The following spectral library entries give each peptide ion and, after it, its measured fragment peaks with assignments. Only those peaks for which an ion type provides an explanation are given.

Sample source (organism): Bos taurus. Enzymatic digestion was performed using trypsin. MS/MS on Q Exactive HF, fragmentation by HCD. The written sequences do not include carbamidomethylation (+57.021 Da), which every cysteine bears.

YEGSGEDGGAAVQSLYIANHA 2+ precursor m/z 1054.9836
227.1127 55 y(2)
265.1180 18 a(2)
293.1128 34 b(2)
323.1443 14 y(3)-H2O
341.1559 37 y(3)
350.1350 19 b(3)
395.1686 16 y(4)-NH3
412.1942 100 y(4)
437.1644 16 b(4)
525.2839 63 y(5)
623.2284 22 b(6)
688.3412 79 y(6)
738.2509 15 b(7)
801.4332 16 y(7)
888.4597 62 y(8)
908.9246 18 y(19)++
923.3324 21 b(10)
998.5016 18 y(9)-H2O
1016.5081 79 y(9)
1098.5632 15 y(10)-NH3
1115.5887 59 y(10)
1186.6219 91 y(11)
1221.5118 18 b(13)
1257.6532 47 y(12)
1371.6981 46 y(14)
1486.7197 51 y(15)
Conf.: 99%

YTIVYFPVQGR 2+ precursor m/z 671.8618
175.1190 31 y(1)
237.1237 21 a(2)
247.1080 28 b(2)-H2O
265.1188 26 b(2)
360.1917 43 b(3)-H2O
556.3165 52 y(5)
703.3939 54 y(6)
866.4529 100 y(7)
884.4574 27 b(7)
965.5284 48 y(8)
Conf.: 99%